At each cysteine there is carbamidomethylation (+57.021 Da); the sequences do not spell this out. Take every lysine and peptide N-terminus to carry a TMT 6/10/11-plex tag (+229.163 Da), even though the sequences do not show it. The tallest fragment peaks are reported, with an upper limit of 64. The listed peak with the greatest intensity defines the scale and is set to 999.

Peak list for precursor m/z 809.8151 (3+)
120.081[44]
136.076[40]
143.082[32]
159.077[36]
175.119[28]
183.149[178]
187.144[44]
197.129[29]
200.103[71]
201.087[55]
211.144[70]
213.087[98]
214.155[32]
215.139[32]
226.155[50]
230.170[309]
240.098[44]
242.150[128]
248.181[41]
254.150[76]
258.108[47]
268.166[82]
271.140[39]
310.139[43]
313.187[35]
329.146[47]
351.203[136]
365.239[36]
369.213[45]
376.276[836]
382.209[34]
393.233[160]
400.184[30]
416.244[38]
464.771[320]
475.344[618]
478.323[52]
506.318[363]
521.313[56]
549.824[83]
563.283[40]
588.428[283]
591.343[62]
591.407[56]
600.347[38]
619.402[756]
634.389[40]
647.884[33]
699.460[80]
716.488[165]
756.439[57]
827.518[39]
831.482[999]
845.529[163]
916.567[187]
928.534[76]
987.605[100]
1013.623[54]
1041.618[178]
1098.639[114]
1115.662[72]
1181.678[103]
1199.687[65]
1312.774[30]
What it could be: {"YLLPDPIGTLQAAEQLVK": "99%"}
Modified residues: only the fixed ones
Explained intensity: 87%
Bond coverage: 16 of 17
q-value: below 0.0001
Peak identities: 831.482 b5, 376.276 y1, 619.402 b3, 475.344 y2, 506.318 b2, 230.170 cleaved tag, 588.428 y3, 916.567 y6, 183.149 internal LP-CO, 1041.618 b7, 716.488 y4, 845.529 y5, 393.233 b1, 242.150 internal LQ, 1098.639 b8, 1181.678 b9-H2O, 987.605 y7, 213.087 internal PD, 549.824 y8-NH3^2, 268.166 internal PIG, 699.460 y4-NH3, 928.534 b6, 1115.662 y8, 200.103 internal QA, 211.144 internal LP, 1199.687 b9, 591.407 a3, 201.087 internal AE, 1013.623 a7, 478.323 a2, 329.146 internal AEQ, 258.108 internal EQ, 369.213 internal PIGT, 187.144 internal TL-CO, 240.098 internal EQ-H2O, 310.139 internal PDP, 136.076 imm(Y), 827.518 y5-H2O, 271.140 internal QAA, 365.239 a1, 159.077 internal GT, 313.187 internal LQA, 143.082 internal AA, 215.139 internal TL, 214.155 internal LQ-CO, 400.184 internal QAAE, 1312.774 b10, 197.129 internal TL-H2O

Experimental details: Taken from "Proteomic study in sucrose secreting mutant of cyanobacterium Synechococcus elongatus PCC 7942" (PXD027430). Organism of origin: Synechococcus elongatus PCC 7942 = FACHB-805. Proteomic analysis of a Synechococcus elongatus PCC 7942 strain engineered for inducible sucrose secretion, to see how sucrose export changes the proteome. Samples were TMT-labelled and pooled, so the single run holds several conditions mixed together. Proteolytic enzyme: trypsin. Tandem mass spectra were obtained on Q Exactive HF.